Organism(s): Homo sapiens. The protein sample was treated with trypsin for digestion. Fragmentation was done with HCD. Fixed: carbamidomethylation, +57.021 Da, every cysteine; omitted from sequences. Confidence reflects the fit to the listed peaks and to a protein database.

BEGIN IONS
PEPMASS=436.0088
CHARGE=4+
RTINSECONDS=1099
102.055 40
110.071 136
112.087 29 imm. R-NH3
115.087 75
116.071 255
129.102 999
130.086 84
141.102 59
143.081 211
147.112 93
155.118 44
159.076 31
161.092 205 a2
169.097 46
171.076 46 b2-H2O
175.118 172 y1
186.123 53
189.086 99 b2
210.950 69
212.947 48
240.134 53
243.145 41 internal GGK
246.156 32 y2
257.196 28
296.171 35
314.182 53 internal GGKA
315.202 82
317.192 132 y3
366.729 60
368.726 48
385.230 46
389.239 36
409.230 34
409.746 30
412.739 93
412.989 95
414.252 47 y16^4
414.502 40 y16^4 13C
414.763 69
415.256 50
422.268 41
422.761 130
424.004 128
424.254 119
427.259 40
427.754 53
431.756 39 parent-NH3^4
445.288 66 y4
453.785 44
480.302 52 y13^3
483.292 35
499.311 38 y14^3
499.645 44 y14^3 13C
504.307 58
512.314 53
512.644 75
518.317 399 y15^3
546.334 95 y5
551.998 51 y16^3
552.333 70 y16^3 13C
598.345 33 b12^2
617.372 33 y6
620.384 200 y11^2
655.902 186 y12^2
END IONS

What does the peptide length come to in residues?
The peptide has 17 residues.

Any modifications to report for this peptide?
Negative.

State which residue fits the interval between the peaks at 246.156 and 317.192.
The step is 71.036; alanine (A) has residue mass 71.037 and matches it.

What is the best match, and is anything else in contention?
#1 STGGKAPRKQLATKAAR (0.99)